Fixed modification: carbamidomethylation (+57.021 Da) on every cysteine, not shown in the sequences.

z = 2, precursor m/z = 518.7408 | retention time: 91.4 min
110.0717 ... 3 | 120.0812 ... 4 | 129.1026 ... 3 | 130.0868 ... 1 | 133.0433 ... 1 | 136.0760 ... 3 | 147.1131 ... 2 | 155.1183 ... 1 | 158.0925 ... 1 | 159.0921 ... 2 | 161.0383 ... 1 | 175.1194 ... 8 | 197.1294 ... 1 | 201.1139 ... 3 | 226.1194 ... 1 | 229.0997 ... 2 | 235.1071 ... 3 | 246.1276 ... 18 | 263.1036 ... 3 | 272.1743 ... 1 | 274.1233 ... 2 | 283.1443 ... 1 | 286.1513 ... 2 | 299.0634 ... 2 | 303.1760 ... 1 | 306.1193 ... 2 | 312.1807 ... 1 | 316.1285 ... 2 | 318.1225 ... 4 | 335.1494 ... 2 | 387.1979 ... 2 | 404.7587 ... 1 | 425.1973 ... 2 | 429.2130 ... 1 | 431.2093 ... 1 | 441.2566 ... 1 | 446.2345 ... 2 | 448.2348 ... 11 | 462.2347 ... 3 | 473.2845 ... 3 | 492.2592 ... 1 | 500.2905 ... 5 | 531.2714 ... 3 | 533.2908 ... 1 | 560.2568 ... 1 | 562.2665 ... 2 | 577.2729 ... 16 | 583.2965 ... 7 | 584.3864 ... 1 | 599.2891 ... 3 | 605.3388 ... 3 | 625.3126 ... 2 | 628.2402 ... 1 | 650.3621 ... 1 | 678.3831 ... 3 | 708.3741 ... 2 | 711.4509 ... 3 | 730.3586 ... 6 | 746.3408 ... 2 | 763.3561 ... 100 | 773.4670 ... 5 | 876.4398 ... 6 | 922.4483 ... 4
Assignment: CIWEICR (confident, 99%)
Mods: only the fixed ones | Chemical formula: C44H69N13O12S2 | Mass error: +3.9 ppm | Explained intensity: 61% | Protein: Hexokinase (HXK, Q969A8) | Protein's organism: Toxoplasma gondii | Observed mass: 1035.467 Da | Order taken from the database: none
Identified fragments:
133.0433 a1
158.0925 y1-NH3
159.0921 imm W
175.1194 y1
246.1276 a2
274.1233 b2
316.1285 internal-WE
318.1225 y2-NH3
335.1494 y2
429.2130 internal-IWE
431.2093 y3-NH3
448.2348 y3
560.2568 y4-NH3
577.2729 y4
763.3561 y5
876.4398 y6

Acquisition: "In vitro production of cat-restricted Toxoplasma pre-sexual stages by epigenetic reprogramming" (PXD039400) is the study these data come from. Species in the dataset: Homo sapiens and Toxoplasma gondii RH. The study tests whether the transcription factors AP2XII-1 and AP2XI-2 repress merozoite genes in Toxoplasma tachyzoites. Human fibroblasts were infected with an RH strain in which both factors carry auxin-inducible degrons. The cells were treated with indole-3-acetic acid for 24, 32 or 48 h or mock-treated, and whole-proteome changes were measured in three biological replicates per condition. The sample: strain: RH AP2XII-1 mAID / AP2XI-2 mAID; material: infected human foreskin fibroblast cells; genotype: AP2XII-1 and AP2XI-2 conditional double knockdown (auxin-inducible degron); treatment: indole-3-acetic acid (AP2 depletion); time: 48 h; medium: DMEM with 10% fetal bovine serum. The proteins had been digested by trypsin. The spectra were recorded on Q Exactive HF.